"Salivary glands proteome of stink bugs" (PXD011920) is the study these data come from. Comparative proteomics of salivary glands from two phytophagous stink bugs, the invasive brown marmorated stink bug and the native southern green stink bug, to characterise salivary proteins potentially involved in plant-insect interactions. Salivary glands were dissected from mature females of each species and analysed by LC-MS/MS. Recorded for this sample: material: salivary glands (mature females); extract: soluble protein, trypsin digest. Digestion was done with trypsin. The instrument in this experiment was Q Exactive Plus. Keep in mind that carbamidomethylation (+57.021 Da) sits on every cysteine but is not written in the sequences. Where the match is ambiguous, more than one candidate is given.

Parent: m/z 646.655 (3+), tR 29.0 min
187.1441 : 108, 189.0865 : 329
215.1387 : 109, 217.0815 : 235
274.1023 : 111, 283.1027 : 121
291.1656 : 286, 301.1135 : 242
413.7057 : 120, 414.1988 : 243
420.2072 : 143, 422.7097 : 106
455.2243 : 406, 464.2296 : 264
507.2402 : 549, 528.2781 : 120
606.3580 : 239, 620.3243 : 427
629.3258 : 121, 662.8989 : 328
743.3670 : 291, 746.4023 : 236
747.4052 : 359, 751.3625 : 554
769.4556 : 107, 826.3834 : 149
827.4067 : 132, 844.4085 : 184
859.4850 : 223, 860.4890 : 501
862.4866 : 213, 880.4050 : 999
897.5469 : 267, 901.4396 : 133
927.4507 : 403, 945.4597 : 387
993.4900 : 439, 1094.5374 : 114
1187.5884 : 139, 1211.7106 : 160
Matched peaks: {"y3": 291.1656, "y4": 420.2072, "y5": 507.2402, "y6": 620.3243, "y7": 751.3625, "y8": 880.4050, "y9": 993.4900, "y10": 1094.5374, "b4": 528.2781, "b5": 629.3258, "b6": 743.3670, "b7": 844.4085, "b7++": 422.7097, "b8": 945.4597, "b10": 1187.5884, "b7-H2O++": 413.7057, "b7-NH3++": 414.1988, "b8-H2O": 927.4507, "b8-H2O++": 464.2296, "internal-TI-CO": 187.1441, "internal-SE-CO": 189.0865, "internal-TI": 215.1387, "internal-SE": 217.0815, "internal-SEG": 274.1023}
Possible sequences:
1) LREETNTTIEMLSEGSK (almost certain, 99%)
Modified residues: none
Molecular formula: C79H136N22O32S
Calculated monoisotopic mass: 1936.9412 Da
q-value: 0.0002
Measured neutral mass: 1936.943 Da